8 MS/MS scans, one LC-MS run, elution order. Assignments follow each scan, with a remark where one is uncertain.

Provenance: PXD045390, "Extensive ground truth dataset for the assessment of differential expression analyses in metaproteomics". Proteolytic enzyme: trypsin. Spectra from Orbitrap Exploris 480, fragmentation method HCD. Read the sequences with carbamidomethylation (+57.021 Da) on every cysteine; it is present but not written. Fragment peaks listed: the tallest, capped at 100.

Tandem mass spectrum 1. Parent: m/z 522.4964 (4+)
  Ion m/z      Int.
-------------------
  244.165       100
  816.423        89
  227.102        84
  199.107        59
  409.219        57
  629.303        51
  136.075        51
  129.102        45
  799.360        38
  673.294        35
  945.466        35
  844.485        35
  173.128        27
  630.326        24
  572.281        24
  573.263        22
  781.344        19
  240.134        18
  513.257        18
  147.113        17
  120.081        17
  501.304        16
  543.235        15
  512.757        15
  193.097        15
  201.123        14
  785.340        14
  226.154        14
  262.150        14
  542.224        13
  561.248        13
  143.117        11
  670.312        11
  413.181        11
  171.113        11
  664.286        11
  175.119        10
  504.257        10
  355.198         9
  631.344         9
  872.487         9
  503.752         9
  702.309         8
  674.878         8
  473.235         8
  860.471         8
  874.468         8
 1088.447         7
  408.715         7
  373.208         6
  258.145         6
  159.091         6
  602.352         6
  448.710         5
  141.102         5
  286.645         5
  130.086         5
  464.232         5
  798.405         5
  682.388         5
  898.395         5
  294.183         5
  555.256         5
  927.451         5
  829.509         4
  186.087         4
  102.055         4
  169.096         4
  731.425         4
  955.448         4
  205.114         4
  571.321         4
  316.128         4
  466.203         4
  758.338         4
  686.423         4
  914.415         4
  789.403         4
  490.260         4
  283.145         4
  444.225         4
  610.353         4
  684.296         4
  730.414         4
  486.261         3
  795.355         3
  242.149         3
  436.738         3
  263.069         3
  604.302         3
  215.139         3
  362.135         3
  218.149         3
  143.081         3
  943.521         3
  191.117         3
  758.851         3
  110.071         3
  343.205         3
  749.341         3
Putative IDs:
1) EKSTDPNKSEGGDLGYFSR [90%]
Molecular formula: C88H135N25O34; Calculated monoisotopic mass: 2085.9603 Da; Intensity explained: 25%; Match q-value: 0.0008; Residues whose order the peaks leave open: E1-K2, S3-D5, P6-D13
Labelled peaks: a1 = 102.055 | immonium F = 120.081 | immonium Y = 136.075 | y1 = 175.119 | y3++ = 205.114 | b2-H2O = 240.134 | b2 = 258.145 | y2 = 262.150 | y4++ = 286.645 | y3 = 409.219 | b5-H2O = 543.235 | y4-NH3 = 555.256 | b5 = 561.248 | y4 = 572.281 | y5 = 629.303 | b13-H2O++ = 664.286 | b13++ = 673.294 | b15-H2O++ = 749.341
Further peaks fit a co-eluting peptide: VAAAQALAAEK, 2+, precursor 521.80. Ions: y1 = 147.113 | b2 = 171.113 | b3 = 242.149 | y6 = 602.352 | y9 = 872.487 | y10 = 943.521

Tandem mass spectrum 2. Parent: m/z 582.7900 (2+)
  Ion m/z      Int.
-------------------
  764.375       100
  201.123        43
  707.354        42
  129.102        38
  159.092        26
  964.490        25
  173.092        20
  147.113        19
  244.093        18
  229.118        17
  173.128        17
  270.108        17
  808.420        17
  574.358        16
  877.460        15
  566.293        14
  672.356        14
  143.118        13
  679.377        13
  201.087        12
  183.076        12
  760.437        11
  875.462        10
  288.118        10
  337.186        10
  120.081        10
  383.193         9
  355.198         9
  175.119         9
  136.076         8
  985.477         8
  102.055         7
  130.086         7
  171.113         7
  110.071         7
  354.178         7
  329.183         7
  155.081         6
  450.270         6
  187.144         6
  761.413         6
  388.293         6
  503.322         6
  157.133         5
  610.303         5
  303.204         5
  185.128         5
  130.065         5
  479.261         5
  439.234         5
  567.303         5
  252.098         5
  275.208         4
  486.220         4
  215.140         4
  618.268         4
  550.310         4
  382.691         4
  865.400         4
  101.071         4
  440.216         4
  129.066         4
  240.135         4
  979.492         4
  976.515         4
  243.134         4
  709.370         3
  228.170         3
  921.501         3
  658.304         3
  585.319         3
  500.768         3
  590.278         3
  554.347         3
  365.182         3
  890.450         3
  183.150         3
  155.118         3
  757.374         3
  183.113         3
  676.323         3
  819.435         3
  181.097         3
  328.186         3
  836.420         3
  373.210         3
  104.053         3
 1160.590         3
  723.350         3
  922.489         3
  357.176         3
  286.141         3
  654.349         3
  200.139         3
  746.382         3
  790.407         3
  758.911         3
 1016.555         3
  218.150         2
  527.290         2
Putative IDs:
1) EASLGPCFGVK [99%]
Molecular formula: C51H81N13O16S; Calculated monoisotopic mass: 1163.5645 Da; Intensity explained: 45%; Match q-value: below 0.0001; Residues whose order the peaks leave open: E1-A2, G9-V10
Labelled peaks: a1 = 102.055 | immonium F = 120.081 | y1-H2O = 129.102 | y1-NH3 = 130.086 | y1 = 147.113 | a2 = 173.092 | b2-H2O = 183.076 | b2 = 201.087 | y2-H2O = 228.170 | b3-H2O = 270.108 | b3 = 288.118 | y3 = 303.204 | ASLG internal = 329.183 | y6++ = 354.178 | SLGP internal = 355.198 | y7++ = 382.691 | b4-H2O = 383.193 | y8++ = 439.234 | b5-H2O = 440.216 | y4 = 450.270 | y5 = 610.303 | y6 = 707.354 | y7 = 764.375 | y8 = 877.460 | y9 = 964.490
Further peaks fit a co-eluting peptide: DLVKESPTDWADLKK, 3+, precursor 582.31. Ions: b2 = 229.118 | y2 = 275.208 | b3 = 328.186 | y3 = 388.293 | y4 = 503.322 | y5 = 574.358 | b6 = 672.356 | y6 = 760.437 | y7 = 875.462 | y8 = 976.515 | b9 = 985.477 | y10 = 1160.590

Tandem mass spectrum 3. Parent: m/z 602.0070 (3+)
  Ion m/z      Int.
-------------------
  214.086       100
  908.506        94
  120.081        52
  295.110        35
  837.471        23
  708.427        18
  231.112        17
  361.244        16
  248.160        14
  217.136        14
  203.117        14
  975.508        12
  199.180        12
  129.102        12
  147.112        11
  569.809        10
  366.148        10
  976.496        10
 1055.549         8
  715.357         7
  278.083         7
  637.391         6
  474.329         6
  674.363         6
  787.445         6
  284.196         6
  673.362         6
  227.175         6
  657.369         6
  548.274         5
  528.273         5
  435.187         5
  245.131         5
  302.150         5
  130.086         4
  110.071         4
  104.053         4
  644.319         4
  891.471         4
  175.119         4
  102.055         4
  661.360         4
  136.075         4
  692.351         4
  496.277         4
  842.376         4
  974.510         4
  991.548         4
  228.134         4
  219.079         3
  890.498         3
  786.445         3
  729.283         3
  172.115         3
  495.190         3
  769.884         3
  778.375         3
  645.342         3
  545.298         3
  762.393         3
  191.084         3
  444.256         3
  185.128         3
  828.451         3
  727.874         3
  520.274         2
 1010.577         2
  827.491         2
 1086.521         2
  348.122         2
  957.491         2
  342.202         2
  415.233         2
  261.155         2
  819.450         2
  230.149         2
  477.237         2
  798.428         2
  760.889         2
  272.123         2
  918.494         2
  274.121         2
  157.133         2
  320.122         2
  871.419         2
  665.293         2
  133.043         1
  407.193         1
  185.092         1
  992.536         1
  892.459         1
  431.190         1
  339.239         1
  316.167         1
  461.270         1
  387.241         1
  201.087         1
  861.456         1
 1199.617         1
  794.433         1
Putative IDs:
1) LGLKEGEAIVHPWINK [90%]
Molecular formula: C84H134N22O22; Calculated monoisotopic mass: 1803.0043 Da; Intensity explained: 7%; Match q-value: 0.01; Residues whose order the peaks leave open: L1-L3, K4-A8, I9-V10, P12-I14
Labelled peaks: immonium E = 102.055 | immonium H = 110.071 | y1-H2O = 129.102 | y1-NH3 = 130.086 | y1 = 147.112 | y2 = 261.155 | b3 = 284.196 | y5 = 657.369 | y6 = 794.433 | b8 = 798.428 | b10 = 1010.577
Further peaks fit a co-eluting peptide: FM(ox)AEAYILTK, 2+, precursor 601.81. Ions: y2 = 248.160 | b2 = 295.110 | y3 = 361.244 | b3 = 366.148 | y4 = 474.329 | b4 = 495.190 | y5 = 637.391 | y6 = 708.427 | y7 = 837.471 | b7 = 842.376 | y8 = 908.506

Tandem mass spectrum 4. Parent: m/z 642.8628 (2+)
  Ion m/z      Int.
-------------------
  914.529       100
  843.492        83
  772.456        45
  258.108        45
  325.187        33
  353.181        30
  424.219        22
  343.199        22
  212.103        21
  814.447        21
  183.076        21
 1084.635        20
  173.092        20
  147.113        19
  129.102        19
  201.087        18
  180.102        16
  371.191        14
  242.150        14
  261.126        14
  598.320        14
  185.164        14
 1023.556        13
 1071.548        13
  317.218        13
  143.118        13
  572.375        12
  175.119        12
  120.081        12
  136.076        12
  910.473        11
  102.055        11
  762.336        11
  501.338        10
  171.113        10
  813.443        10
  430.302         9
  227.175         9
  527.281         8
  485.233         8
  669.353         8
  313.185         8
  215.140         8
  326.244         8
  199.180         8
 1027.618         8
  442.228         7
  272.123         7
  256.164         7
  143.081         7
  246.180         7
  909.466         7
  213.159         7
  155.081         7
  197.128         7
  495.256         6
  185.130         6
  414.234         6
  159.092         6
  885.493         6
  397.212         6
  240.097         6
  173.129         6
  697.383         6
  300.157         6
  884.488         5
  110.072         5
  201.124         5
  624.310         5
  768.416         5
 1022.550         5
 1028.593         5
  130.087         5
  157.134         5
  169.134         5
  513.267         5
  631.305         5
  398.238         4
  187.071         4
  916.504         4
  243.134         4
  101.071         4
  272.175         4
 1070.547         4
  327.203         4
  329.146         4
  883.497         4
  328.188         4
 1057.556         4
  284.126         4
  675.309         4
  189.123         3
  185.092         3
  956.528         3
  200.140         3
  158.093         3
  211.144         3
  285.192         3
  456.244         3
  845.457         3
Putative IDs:
1) EAGLAAEAAALAVK [99%]
Molecular formula: C56H97N15O19; Calculated monoisotopic mass: 1283.7085 Da; Intensity explained: 59%; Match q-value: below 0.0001; Residues whose order the peaks leave open: E1-A2, E7-A8
Labelled peaks: a1 = 102.055 | y1-H2O = 129.102 | y1-NH3 = 130.087 | AA internal = 143.081 | GL-CO internal = 143.118 | y1 = 147.113 | LA-CO internal = 157.134 | GL internal = 171.113 | a2 = 173.092 | b2-H2O = 183.076 | LA internal = 185.130 | b2 = 201.087 | b3-H2O = 240.097 | AGL internal = 242.150 | y2 = 246.180 | LAA internal = 256.164 | b3 = 258.108 | AAE internal = 272.123 | AGLA internal = 313.185 | y3 = 317.218 | AAAL internal = 327.203 | a4 = 343.199 | b4-H2O = 353.181 | b4 = 371.191 | a5 = 414.234 | b5-H2O = 424.219 | y4 = 430.302 | b5 = 442.228 | b6-H2O = 495.256 | y5 = 501.338 | b6 = 513.267 | y6 = 572.375 | y8 = 772.456 | y9 = 843.492 | y10 = 914.529 | y11 = 1027.618 | y12 = 1084.635
Further peaks fit a co-eluting peptide: VLDAAPDLDVVR, 2+, precursor 641.85. Ions: y1 = 175.119 | b2 = 213.159 | b3 = 328.188 | y7 = 813.443 | y8 = 884.488 | y10 = 1070.547

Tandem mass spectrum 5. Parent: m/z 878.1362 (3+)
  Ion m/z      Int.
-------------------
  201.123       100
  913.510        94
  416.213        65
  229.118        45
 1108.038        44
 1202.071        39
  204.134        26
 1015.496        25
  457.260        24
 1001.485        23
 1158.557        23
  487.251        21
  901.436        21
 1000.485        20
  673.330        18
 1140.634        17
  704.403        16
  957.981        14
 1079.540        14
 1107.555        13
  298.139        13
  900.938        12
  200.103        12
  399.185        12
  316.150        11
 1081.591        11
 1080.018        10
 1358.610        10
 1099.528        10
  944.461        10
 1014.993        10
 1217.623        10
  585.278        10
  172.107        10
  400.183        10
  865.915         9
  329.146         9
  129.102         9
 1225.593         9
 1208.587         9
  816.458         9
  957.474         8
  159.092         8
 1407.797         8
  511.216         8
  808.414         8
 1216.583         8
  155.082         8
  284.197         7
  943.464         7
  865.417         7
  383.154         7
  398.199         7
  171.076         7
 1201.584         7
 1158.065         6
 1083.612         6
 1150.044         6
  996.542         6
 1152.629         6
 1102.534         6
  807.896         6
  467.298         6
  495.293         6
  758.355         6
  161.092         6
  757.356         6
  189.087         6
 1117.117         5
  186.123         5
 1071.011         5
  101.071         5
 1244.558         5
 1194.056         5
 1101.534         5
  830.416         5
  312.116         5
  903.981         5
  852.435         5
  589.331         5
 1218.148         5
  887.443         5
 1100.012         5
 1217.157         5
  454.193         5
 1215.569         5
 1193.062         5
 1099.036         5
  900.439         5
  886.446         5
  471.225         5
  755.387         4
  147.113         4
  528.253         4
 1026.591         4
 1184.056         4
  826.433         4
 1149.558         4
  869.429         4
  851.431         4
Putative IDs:
1) QAEAAGLGKPGGGMPGLGGLPGGLSGLGGAK [90%]
Molecular formula: C113H190N34O36S; Calculated monoisotopic mass: 2631.3803 Da; Intensity explained: 38%; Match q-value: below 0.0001; Residues whose order the peaks leave open: Q1-A2, G6-L7, G8-K9, P10-M14, P15-L17, G22-L24, S25-A30
Labelled peaks: a1 = 101.071 | y1-H2O = 129.102 | y1 = 147.113 | a2 = 172.107 | b2 = 200.103 | y2-NH3 = 201.123 | b3-NH3 = 312.116 | b3 = 329.146 | b4-NH3 = 383.154 | b4 = 400.183 | b5-NH3 = 454.193 | y11++ = 457.260 | b5 = 471.225 | PGLGGL internal = 495.293 | b6-NH3 = 511.216 | y7 = 589.331 | y17++ = 704.403 | y10 = 816.458 | b9 = 826.433 | b20-H2O++ = 851.431 | y22++ = 903.981 | y11 = 913.510 | b23-NH3++ = 957.474 | b23-NH3++ isotope = 957.981 | y24++ = 996.542 | y12 = 1026.591 | y26++ = 1081.591 | y13 = 1083.612 | y27++ = 1117.117 | y14 = 1140.634 | y28++ = 1152.629 | b14-NH3 = 1208.587 | y29++ = 1217.157 | b14 = 1225.593 | y17 = 1407.797
Further peaks fit a co-eluting peptide: DLSTGQDLADRIENTGGGGVWAPDGK, 3+, precursor 877.09. Ions: y2 = 204.134 | b2 = 229.118 | b3 = 316.150 | y4 = 416.213 | y5 = 487.251 | y6 = 673.330 | y9 = 886.446 | y10 = 943.464 | y11 = 1000.485 | y12 = 1101.534 | y13 = 1215.569

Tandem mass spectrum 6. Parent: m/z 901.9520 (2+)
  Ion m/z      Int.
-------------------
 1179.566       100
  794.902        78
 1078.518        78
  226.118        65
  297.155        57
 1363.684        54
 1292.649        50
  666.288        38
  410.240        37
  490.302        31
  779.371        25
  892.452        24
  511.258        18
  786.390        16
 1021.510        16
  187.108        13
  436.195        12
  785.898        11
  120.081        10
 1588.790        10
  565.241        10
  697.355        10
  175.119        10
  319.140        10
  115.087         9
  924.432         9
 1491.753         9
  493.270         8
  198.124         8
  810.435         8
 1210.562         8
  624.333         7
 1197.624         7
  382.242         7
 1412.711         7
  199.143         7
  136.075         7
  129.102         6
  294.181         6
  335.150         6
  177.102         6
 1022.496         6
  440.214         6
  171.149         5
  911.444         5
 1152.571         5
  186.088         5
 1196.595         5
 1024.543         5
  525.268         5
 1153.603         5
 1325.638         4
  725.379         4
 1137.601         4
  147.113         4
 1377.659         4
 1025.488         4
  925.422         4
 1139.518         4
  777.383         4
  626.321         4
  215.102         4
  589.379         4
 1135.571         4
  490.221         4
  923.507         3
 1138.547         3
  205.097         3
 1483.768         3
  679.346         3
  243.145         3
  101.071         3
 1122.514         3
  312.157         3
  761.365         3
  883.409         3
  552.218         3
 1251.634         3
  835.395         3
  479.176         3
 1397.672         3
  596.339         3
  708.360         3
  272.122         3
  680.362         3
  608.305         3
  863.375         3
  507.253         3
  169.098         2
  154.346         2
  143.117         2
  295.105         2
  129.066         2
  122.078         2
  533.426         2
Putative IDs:
1) DVPQALTGELITETCR [99%]
Molecular formula: C75H127N21O28S; Calculated monoisotopic mass: 1801.8880 Da; Intensity explained: 72%; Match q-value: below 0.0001; Residues whose order the peaks leave open: D1-V2
Labelled peaks: immonium Q = 101.071 | y1 = 175.119 | a2 = 187.108 | PQ-CO internal = 198.124 | b2 = 215.102 | PQ internal = 226.118 | PQA internal = 297.155 | b3 = 312.157 | y2 = 335.150 | PQAL internal = 410.240 | y3 = 436.195 | b4 = 440.214 | b5 = 511.258 | y4 = 565.241 | a6 = 596.339 | b6 = 624.333 | y5 = 666.288 | b7-NH3 = 708.360 | b7 = 725.379 | y6-H2O = 761.365 | y6 = 779.371 | y14-H2O++ = 785.898 | y14-NH3++ = 786.390 | y14++ = 794.902 | y7 = 892.452 | b9 = 911.444 | y8 = 1021.510 | b10 = 1024.543 | y9 = 1078.518 | b11 = 1137.601 | y10 = 1179.566 | y11 = 1292.649 | y12 = 1363.684 | y13 = 1491.753 | y14 = 1588.790

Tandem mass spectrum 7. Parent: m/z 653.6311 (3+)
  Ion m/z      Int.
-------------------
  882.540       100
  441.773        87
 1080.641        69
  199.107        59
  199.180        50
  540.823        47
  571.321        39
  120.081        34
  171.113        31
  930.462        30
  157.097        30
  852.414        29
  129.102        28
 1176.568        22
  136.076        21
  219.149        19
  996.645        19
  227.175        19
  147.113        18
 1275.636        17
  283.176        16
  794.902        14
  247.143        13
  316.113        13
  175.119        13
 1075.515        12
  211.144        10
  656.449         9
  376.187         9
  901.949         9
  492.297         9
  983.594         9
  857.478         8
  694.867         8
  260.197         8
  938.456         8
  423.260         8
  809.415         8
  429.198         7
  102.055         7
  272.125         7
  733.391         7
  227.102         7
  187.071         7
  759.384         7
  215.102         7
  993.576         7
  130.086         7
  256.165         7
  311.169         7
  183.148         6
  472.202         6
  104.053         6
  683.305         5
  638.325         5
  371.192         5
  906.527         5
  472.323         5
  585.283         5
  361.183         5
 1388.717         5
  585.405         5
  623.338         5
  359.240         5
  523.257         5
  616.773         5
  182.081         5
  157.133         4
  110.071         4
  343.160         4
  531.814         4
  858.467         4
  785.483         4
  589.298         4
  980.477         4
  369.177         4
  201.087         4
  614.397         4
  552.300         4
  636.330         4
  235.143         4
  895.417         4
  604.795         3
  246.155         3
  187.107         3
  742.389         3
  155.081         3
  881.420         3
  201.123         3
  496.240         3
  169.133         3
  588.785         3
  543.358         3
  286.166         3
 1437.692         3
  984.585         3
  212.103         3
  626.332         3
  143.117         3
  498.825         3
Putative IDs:
1) FVEFFGPGMDNM(ox)PLADR [45%]
2) FVEFFGPGM(ox)DNMPLADR [40%]
Same sequence; the site is what is uncertain.
Labelled peaks under the best match: immonium E = 102.055 | immonium M = 104.053 | immonium F = 120.081 | y1 = 175.119 | a2 = 219.149 | b2 = 247.143 | y5++ = 286.166 | y3 = 361.183 | b3 = 376.187 | b4 = 523.257 | y5 = 571.321 | y11++ = 616.773 | b8 = 881.420
Further peaks fit a co-eluting peptide: VGVDAEIVTHEWAEYLK, 3+, precursor 653.67. Ions: y1 = 147.113 | b2 = 157.097 | b3 = 256.165 | y2 = 260.197 | b4 = 371.192 | y3 = 423.260 | y4 = 552.300 | y5 = 623.338 | y6 = 809.415 | y7 = 938.456 | y8 = 1075.515 | y9 = 1176.568 | y10 = 1275.636 | y11 = 1388.717

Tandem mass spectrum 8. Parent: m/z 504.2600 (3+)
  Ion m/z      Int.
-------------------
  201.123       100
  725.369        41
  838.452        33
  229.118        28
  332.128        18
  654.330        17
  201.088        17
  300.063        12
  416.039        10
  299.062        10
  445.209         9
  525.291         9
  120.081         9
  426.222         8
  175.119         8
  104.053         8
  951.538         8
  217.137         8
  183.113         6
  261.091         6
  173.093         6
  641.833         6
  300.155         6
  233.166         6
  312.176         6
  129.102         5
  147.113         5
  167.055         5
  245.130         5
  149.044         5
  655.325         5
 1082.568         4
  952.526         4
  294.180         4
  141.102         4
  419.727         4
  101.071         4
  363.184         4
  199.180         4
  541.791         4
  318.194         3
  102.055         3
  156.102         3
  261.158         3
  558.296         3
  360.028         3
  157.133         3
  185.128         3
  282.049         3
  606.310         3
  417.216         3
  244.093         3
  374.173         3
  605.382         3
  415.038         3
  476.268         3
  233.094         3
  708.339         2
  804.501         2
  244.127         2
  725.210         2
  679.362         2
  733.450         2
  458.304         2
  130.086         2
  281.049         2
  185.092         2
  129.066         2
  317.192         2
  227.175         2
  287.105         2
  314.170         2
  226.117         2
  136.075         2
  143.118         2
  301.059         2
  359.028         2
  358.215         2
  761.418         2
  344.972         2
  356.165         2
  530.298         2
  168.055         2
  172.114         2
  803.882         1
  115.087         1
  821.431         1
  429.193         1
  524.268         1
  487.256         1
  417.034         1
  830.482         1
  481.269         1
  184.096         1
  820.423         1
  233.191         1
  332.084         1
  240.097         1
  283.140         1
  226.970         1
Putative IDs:
1) DLAEMLLAEVNHR [99%]
Molecular formula: C64H107N19O21S; Calculated monoisotopic mass: 1509.7610 Da; Intensity explained: 69%; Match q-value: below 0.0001; Residues whose order the peaks leave open: D1-L2
Labelled peaks: immonium E = 102.055 | immonium M = 104.053 | LA-CO internal = 157.133 | AE-CO internal = 173.093 | y1 = 175.119 | LA internal = 185.128 | LL-CO internal = 199.180 | AE internal = 201.088 | a2 = 201.123 | ML-CO internal = 217.137 | LL internal = 227.175 | b2 = 229.118 | EM-CO internal = 233.094 | ML internal = 245.130 | EM internal = 261.091 | b3 = 300.155 | y2 = 312.176 | LAE internal = 314.170 | AEM internal = 332.128 | EML-H2O internal = 356.165 | MLL internal = 358.215 | y6++ = 363.184 | EML internal = 374.173 | y7++ = 419.727 | y3 = 426.222 | b4 = 429.193 | LAEM internal = 445.209 | y8++ = 476.268 | EMLL internal = 487.256 | y4 = 525.291 | y9++ = 541.791 | y10++ = 606.310 | y11++ = 641.833 | y5 = 654.330 | b6-H2O = 655.325 | y6-NH3 = 708.339 | y6 = 725.369 | y7-NH3 = 821.431 | y7 = 838.452 | y8 = 951.538 | y9 = 1082.568